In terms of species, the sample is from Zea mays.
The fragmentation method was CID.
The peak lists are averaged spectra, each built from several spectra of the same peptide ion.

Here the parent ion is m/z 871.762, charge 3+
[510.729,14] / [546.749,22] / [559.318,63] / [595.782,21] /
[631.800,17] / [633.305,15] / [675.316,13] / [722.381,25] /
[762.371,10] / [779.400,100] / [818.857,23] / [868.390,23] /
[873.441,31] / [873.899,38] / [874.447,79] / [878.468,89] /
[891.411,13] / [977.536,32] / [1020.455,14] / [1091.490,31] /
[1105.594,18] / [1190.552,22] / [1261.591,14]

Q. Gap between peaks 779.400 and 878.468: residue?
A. Gap of 99.068 observed, consistent with residue mass 99.068 for valine (V).

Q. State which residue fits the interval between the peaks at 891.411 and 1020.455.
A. The observed gap, 129.044, agrees with the residue mass of glutamate (E), 129.043.

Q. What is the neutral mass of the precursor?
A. From (m/z − 1.00728) × 3 we get 2612.264 Da.

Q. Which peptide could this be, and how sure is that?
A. KAC[Carbamidomethyl]VTTTEEAVASC[Carbamidomethyl]QVVGYPAMIK
Estimated confidence: very strong

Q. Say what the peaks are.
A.
mz,ion
510.729,b9 2+
559.318,y5
595.782,b11 2+
722.381,y6
762.371,b7
779.400,y7
818.857,b15 2+
868.390,b16 2+
878.468,y8
891.411,b8
977.536,y9
1020.455,b9
1091.490,b10
1105.594,y10
1190.552,b11
1261.591,b12

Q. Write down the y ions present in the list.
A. y5, y6, y7, y8, y9 and y10.

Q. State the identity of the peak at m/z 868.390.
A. The peak at m/z 868.390 comes from b16 2+, that is, the first 16 residues (KACVTTTEEAVASCQV), charge 2+.